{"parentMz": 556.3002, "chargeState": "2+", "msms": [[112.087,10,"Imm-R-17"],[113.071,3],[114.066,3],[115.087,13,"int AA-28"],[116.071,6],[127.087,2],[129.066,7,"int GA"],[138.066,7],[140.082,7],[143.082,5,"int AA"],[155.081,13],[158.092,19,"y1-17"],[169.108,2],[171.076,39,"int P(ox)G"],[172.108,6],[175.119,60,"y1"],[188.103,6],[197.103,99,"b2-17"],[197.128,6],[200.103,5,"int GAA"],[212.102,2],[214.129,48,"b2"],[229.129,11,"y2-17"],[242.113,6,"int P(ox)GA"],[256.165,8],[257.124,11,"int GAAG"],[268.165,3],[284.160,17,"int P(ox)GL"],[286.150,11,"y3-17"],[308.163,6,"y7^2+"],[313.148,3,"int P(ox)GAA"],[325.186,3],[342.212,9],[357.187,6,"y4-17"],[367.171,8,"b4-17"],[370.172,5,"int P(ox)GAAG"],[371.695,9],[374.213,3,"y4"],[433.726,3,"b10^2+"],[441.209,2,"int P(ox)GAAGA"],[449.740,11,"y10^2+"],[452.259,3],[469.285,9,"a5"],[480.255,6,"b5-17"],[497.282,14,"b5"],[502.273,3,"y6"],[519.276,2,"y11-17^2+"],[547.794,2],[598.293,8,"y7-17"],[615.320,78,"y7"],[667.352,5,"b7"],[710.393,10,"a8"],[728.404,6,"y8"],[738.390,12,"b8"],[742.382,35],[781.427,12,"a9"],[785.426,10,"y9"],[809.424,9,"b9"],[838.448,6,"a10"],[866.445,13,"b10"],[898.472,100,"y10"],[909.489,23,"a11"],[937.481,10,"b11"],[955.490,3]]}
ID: GRP(ox)GLP(ox)GAAGAR, firm, 99%
Elemental formula: C45H78N18O15
Precursor mass error: -3.2 ppm
Cleavages seen: 10 of 11
Protein match: Collagen alpha-1(III) chain (Col3a1, P08121)
Position in protein: 308-319
Taxon: Mus musculus

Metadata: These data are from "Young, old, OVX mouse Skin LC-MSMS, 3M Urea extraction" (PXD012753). The sample was sourced from Mus musculus. Conditions of this sample: material: ventral skin; extract: urea extraction. The data come from Q Exactive.